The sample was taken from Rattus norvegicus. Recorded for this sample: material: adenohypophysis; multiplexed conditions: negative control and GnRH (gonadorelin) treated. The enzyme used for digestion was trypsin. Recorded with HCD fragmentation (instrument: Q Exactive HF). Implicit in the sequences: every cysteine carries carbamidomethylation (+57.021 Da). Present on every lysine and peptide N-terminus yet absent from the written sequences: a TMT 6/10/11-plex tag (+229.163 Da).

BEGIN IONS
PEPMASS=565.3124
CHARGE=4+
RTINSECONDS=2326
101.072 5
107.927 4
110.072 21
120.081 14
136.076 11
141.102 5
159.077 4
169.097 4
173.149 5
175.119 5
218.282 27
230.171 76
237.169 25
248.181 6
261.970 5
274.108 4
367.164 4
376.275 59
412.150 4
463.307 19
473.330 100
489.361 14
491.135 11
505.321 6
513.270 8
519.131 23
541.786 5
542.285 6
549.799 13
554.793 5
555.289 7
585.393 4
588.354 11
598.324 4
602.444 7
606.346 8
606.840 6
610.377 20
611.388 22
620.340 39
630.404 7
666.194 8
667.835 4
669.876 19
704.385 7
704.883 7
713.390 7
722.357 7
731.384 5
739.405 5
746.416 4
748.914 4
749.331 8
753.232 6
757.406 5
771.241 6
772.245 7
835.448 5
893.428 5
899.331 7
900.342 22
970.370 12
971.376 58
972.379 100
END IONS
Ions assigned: 120.08 (imm F), 230.17 (whole tag), 237.17 (y2++), 376.28 (y1), 473.33 (y2), 513.27 (b7++), 554.79 (b8-H2O++), 555.29 (b8-NH3++), 588.35 (y3), 620.34 (b9++), 669.88 (b10++), 704.39 (b11-H2O++), 704.88 (b11-NH3++), 713.39 (b11++), 746.42 (y5)
Call: RFSFSGNTLVSSSADPK
Assignment confidence: 99%
Modifications: only the fixed ones; Calculated monoisotopic mass: 2257.2108 Da; Precursor error: +4.3 ppm; Backbone bonds with an ion: 8 of 16